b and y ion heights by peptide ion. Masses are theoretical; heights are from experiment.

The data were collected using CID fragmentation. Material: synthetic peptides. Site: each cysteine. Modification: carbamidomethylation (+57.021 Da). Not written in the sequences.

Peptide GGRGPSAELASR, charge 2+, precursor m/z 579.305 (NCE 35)
175.119 8 y1
262.151 6 y2
271.151 29 b3
328.173 7 b4
333.188 10 y3
356.672 1 b8++
413.214 5 b9++
415.722 7 y8++
444.233 3 y9++
446.272 75 y4
448.733 3 b10++
492.249 3 b11++
512.258 3 b6
522.283 7 y10++
550.794 3 y11++
575.315 3 y5
583.295 4 b7
646.352 17 y6
712.337 83 b8
733.384 10 y7
825.421 24 b9
830.437 42 y8
887.458 100 y9
896.458 32 b10
983.490 26 b11

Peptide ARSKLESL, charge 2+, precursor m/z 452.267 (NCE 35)
132.102 3 y1
219.134 24 y2
228.146 4 b2
278.682 4 b5++
315.178 2 b3
343.203 17 b6++
348.177 2 y3
386.719 43 b7++
416.748 2 y7++
443.272 100 b4
461.261 1 y4
556.357 19 b5
676.388 6 y6
685.399 45 b6
772.431 2 b7

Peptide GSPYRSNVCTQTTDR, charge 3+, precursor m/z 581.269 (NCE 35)
391.194 7 y3
431.214 15 b8++
441.193 15 y7++
490.727 7 y8++
492.241 22 y4
511.230 15 b9++
561.278 11 b5
620.300 11 y5
625.783 11 b11++
669.315 4 y11++
676.307 7 b12++
721.348 19 y6
726.830 7 b13++
750.847 7 y12++
762.353 7 b7
799.373 100 y13++
861.421 11 b8
881.378 15 y7

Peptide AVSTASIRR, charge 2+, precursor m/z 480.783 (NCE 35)
171.113 26 b2
175.119 69 y1
258.145 11 b3
266.172 5 y4++
301.690 7 y5++
331.220 10 y2
352.214 21 y6++
359.193 3 b4
395.730 100 y7++
430.230 5 b5
444.304 11 y3
445.264 21 y8++
517.262 2 b6
531.336 25 y4
602.373 16 y5
703.421 10 y6
786.447 82 b8
790.453 25 y7

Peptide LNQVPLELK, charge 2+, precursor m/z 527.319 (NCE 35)
228.134 16 b2
260.197 6 y2
300.192 2 y5++
356.193 21 b3
389.239 2 y3
413.755 6 y7++
455.261 40 b4
470.777 12 y8++
502.324 2 y4
599.376 100 y5
665.398 2 b6
698.445 38 y6
794.441 8 b7
826.503 49 y7
907.525 3 b8
940.546 2 y8

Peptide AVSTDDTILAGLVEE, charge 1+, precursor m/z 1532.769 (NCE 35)
489.255 2 y4
546.277 2 y5
730.398 16 y7
803.378 10 b8
916.462 18 b9
944.530 4 y9
987.499 43 b10
1044.521 17 b11
1157.605 78 b12
1174.584 2 y11
1256.673 100 b13
1362.663 14 y13
1385.716 62 b14
1461.732 5 y14

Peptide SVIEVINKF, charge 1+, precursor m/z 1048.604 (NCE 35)
408.224 6 y3
429.234 14 b4
521.308 11 y4
528.303 34 b5
620.377 9 y5
641.387 17 b6
749.419 9 y6
755.430 9 b7
862.503 6 y7
883.525 100 b8